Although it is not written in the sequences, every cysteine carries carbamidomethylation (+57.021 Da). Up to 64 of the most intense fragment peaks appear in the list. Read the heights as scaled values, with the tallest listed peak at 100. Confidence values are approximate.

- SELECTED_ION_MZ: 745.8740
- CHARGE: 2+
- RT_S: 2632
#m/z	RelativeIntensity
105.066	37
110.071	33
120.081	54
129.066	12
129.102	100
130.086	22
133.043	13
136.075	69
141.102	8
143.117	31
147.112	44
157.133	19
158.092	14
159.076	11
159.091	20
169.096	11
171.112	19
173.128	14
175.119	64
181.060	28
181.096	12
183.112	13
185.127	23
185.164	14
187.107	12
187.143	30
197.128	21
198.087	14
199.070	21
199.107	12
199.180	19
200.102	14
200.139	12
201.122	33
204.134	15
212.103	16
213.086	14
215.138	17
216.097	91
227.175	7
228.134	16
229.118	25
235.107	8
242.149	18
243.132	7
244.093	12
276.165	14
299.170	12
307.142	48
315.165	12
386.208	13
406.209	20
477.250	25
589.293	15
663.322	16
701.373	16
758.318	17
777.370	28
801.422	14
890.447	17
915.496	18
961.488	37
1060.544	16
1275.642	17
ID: SQSQVAINWAVCK
ID confidence: 0.99
Alternative assignments: none found
PTMs: only the fixed ones
Elemental formula: C64H103N19O20S
Error: -0.9 ppm
Share of listed intensity explained: 39%
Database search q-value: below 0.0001
Protein: NADP-dependent oxidoreductase domain-containing protein (PHATRDRAFT_47510, B7G3M5)
Protein's organism: Phaeodactylum tricornutum
Measured neutral mass: 1489.733 Da
Residues the ladder does not order: S1-Q2, S3-Q4
Peak assignments:
mz,ion
129.102,y1-H2O
130.086,y1-NH3
133.043,C(cam) immonium
147.112,y1
159.091,W immonium
198.087,b2-H2O
199.070,b2-NH3
216.097,b2
299.170,QVA internal
307.142,y2
315.165,SQV internal
406.209,y3
477.250,y4
663.322,y5
777.370,y6
890.447,y7
961.488,y8
1060.544,y9
1275.642,y11

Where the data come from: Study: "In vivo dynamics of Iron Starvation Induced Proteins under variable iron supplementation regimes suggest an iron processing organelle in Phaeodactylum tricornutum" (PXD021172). The sample comes from Phaeodactylum tricornutum. The sample: material: cells. Proteins were cut into peptides with trypsin. Spectra from Q Exactive Plus.